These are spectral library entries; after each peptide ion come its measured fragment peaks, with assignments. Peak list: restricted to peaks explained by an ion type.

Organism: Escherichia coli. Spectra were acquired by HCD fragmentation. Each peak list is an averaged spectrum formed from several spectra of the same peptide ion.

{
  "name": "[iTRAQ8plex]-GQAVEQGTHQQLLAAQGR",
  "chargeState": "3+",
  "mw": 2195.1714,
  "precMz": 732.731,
  "data": {"101.072": [20, "imm Q"], "110.072": [100, "imm H"], "175.120": [21, "y1+"], "232.141": [8, "y2+"], "257.126": [12, "int(AQG)"], "305.209": [21, "cleaved tag"], "360.200": [8, "y3+"], "431.237": [11, "y4+"], "490.292": [15, "b2+"], "502.275": [21, "y5+"], "615.362": [23, "y6+"], "660.397": [13, "b4+"], "670.849": [9, "b10++"], "728.445": [22, "y7+"], "734.876": [11, "b11++"], "789.439": [14, "b5+"], "791.418": [9, "b12++"], "856.504": [25, "y8+"], "967.523": [9, "y9-NH3+"], "984.567": [22, "y9+"], "1057.552": [10, "b8-H2O+"], "1075.562": [11, "b8+"], "1279.681": [8, "y12+"]}
}
Conf.: 99%

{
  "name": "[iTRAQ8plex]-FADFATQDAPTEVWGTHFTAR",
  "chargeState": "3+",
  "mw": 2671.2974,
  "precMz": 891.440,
  "data": {"101.072": [54, "imm Q"], "102.056": [35, "imm E"], "110.073": [61, "imm H"], "159.093": [57, "imm W"], "175.120": [70, "y1+"], "305.213": [39, "cleaved tag"], "310.143": [31, "int(PTE-H2O)"], "328.152": [28, "int(PTE)"], "345.143": [47, "int(TQD)"], "452.279": [44, "b1+"], "523.317": [23, "b2+"], "785.417": [72, "b4+"], "789.406": [76, "y7+"], "856.456": [86, "b5+"], "929.507": [26, "a6+"], "939.487": [23, "b6-H2O+"], "957.498": [27, "b6+"], "975.486": [100, "y8+"], "1074.547": [35, "y9+"], "1075.565": [27, "y9+ iso1"], "1200.593": [42, "b8+"], "1203.600": [27, "y10+"], "1271.627": [38, "b9+"], "1401.707": [76, "y12+"]}
}
Conf.: 99%

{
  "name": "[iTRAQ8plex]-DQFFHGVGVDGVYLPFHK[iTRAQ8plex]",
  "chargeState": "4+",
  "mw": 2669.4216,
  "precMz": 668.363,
  "data": {"101.072": [7, "imm Q"], "110.073": [100, "imm H"], "129.103": [8, "int(GV-CO)"], "136.077": [51, "imm Y"], "157.099": [7, "int(GV)"], "294.693": [24, "y2++"], "305.213": [14, "cleaved tag"], "416.755": [14, "y4++"], "420.239": [14, "b1+"], "451.320": [34, "y1+"], "490.253": [7, "b5++"], "518.765": [19, "b6++"], "548.300": [11, "b2+"], "568.300": [8, "b7++"], "588.380": [14, "y2+"], "596.810": [14, "b8++"], "695.368": [13, "b3+"], "703.859": [10, "b10++"], "732.370": [29, "b11++"], "781.905": [13, "b12++"], "814.448": [6, "a4+"], "832.504": [22, "y4+"], "842.432": [14, "b4+"]}
}
Conf.: 99%

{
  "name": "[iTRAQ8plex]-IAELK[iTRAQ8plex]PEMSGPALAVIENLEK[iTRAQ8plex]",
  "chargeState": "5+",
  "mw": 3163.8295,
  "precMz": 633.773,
  "data": {"102.056": [34, "imm E"], "104.054": [11, "imm M"], "226.120": [8, "int(GPA)"], "305.211": [42, "cleaved tag"], "353.220": [7, "int(PALA)"], "357.180": [7, "int(IEN)"], "418.296": [41, "b1+"], "451.318": [96, "y1+"], "562.352": [12, "y2-H2O+"], "580.362": [47, "y2+"], "582.384": [100, "b5++"], "618.378": [35, "b3+"], "693.442": [5, "y3+"], "695.432": [16, "b7++"], "731.461": [8, "b4+"], "807.487": [11, "y4+"], "832.978": [21, "b10++"], "917.024": [25, "b12++"], "936.530": [8, "y5+"], "973.558": [10, "b13++"], "1009.086": [12, "b14++"], "1009.580": [17, "b14++ iso1"]}
}
Conf.: 99%